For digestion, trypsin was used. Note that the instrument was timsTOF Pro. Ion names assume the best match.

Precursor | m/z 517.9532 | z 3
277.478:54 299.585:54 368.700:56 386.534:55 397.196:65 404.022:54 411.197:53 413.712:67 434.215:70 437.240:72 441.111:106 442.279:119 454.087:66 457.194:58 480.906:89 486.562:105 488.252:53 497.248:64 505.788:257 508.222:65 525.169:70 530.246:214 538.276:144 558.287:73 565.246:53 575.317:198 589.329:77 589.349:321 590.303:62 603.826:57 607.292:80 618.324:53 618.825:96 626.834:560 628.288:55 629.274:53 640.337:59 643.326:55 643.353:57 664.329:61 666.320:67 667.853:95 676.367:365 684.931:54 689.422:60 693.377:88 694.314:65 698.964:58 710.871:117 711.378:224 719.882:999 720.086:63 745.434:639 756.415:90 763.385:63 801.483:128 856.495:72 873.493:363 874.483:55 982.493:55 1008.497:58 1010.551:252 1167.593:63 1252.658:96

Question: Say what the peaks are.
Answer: 442.279 y(4), 505.788 y(9) 2+, 589.349 y(5), 618.324 y(12)-NH3 2+, 626.834 y(12) 2+, 667.853 y(13)-NH3 2+, 676.367 y(13) 2+, 710.871 y(14)-H2O 2+, 711.378 y(14)-NH3 2+, 719.882 y(14) 2+, 745.434 y(7), 873.493 y(8), 1010.551 y(9), 1167.593 b(12), 1252.658 y(12)

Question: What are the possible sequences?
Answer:
  ISVGGQHQGVFGLPR: confident, 99%

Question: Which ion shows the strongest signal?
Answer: m/z 719.882: y(14) 2+, the last 14 residues (SVGGQHQGVFGLPR), charge 2+.

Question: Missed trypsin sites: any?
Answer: Missed cleavages: none.

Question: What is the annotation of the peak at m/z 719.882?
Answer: m/z 719.882 = y(14) 2+; the last 14 residues (SVGGQHQGVFGLPR), charge 2+.